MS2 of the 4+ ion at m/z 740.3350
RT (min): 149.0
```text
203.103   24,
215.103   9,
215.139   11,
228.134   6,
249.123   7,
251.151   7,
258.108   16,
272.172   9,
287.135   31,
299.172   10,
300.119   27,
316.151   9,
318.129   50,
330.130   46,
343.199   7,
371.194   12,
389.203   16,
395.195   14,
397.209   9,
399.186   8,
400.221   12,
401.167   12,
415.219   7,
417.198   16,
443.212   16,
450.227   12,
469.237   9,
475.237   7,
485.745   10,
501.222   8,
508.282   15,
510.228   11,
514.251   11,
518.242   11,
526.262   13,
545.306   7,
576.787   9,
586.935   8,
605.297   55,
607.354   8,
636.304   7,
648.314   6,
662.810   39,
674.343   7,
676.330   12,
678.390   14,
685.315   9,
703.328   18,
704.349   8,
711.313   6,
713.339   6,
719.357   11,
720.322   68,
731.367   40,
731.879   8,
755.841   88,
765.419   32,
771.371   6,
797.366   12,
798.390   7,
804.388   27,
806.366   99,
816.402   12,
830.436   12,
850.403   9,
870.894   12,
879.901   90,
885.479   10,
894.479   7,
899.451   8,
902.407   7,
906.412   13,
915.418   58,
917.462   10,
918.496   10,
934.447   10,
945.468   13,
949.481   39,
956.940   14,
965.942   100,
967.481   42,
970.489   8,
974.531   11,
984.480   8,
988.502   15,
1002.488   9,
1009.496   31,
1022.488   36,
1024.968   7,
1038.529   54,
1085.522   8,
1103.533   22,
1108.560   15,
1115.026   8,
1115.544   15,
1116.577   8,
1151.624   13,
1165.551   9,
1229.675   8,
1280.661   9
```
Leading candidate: TTDVTGQITAFTADDGSDVEMVM(ox)PGDRI
How sure: about even, 55%
Could also be: TTDVTGQITAFTADDGSDVEM(ox)VMPGDRI - less likely, 20%; TTDVTGQITAFTADDGSDVEMVMP(ox)GDRI - less likely, 10%
Too few site-determining ions to place the modification firmly.
Ion assignments (top candidate):
* 203.103 = b2
* 300.119 = b3-H2O
* 318.129 = b3
* 389.203 = a4
* 399.186 = b4-H2O
* 417.198 = b4
* 518.242 = b5
* 685.315 = b7-H2O
* 703.328 = b7
* 704.349 = y6
* 711.313 = y13++
* 798.390 = b8-H2O
* 816.402 = b8
* 899.451 = b9-H2O
* 917.462 = b9
* 934.447 = y8
* 970.489 = b10-H2O
* 988.502 = b10

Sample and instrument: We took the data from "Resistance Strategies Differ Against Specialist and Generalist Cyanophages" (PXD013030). The sample: organism: Synechococcus; treatment: cyanophage infection. Proteins were proteolysed with trypsin. MS instrument: Q Exactive | fragmentation: HCD.